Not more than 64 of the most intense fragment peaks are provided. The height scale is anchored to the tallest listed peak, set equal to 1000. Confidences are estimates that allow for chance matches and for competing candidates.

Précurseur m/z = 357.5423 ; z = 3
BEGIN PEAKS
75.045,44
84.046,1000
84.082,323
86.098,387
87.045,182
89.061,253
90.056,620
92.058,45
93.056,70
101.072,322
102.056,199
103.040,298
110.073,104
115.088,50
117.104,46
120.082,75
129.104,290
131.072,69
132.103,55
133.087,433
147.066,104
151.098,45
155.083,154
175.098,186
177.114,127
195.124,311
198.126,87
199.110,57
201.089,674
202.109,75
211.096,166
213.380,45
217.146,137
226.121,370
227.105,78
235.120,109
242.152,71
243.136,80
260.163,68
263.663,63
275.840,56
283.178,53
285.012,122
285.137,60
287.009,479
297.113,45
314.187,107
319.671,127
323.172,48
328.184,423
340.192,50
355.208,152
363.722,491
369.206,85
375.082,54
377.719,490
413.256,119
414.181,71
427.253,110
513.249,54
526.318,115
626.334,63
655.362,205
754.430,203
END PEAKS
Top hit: KLFHEVVQA [very high]
Calculated mass: 1069.5920 Da; Precursor mass error: +12.2 ppm; Explained intensity: 48%; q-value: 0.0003; Source protein: Nucleolar complex protein 2 homolog (NOC2L, Q9Y3T9); Residues: 168-176; Measured neutral mass: 1069.605 Da
Peaks accounted for: imm. E-18 84.046, imm. K-17 84.082, imm. L/I 86.098, y1 90.056, imm. Q 101.072, imm. E 102.056, imm. H 110.073, imm. F 120.082, y2-17 201.089, b4^2 263.663, b5-17^2 319.671, b5^2 328.184, b6-17^2 369.206, b6^2 377.719, int FHE 414.181, b7^2 427.253, int FHEV 513.249, b4 526.318, b5 655.362, b6 754.430

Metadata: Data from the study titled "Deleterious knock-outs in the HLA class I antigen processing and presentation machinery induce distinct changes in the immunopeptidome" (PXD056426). Taxonomy: Homo sapiens. Sample details: strain: HAP1; material: cultured cells; extract: HLA class I immunopeptides (W6/32 immunoprecipitation). Which protease was used? None; the peptides were measured undigested. Instrument: Q Exactive HF, HCD.